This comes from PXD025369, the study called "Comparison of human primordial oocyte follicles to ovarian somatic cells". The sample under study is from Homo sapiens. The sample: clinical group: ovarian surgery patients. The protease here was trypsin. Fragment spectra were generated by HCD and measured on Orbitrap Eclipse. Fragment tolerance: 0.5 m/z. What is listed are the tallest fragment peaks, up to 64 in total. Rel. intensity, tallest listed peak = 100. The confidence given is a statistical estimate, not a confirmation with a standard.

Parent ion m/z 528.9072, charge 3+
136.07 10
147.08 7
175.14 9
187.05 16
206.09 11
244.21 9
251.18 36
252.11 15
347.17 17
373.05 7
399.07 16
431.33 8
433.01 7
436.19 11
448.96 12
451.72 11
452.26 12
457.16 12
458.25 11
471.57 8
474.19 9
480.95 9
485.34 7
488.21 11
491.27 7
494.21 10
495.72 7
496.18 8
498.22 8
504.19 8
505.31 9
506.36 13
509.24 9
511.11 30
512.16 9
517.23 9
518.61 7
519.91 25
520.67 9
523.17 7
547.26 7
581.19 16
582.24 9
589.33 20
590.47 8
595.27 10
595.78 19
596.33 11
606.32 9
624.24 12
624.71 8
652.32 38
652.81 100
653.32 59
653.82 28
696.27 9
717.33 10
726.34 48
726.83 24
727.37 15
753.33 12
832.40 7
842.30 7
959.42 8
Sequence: FRVADQDGDSM[+15.9949]ATR, 0.90
Molecular formula: C63H101N21O25S
Theoretical neutral mass: 1583.6998 Da
Precursor mass error: -0.0 ppm
Backbone bonds with an ion: 9 of 13
From protein: Reticulocalbin-3 (RCN3, Q96D15)
Order taken from the database: F1-A4, A12-T13
Annotation: 175.14 y1, 347.17 y3, 457.16 b4-NH3, 474.19 b4, 494.21 y4, 523.17 p-H2O^3, 547.26 y10-H2O^2, 581.19 y5, 589.33 b5, 590.47 b5 iso1, 696.27 y6, 717.33 b6, 753.33 y7, 832.40 b7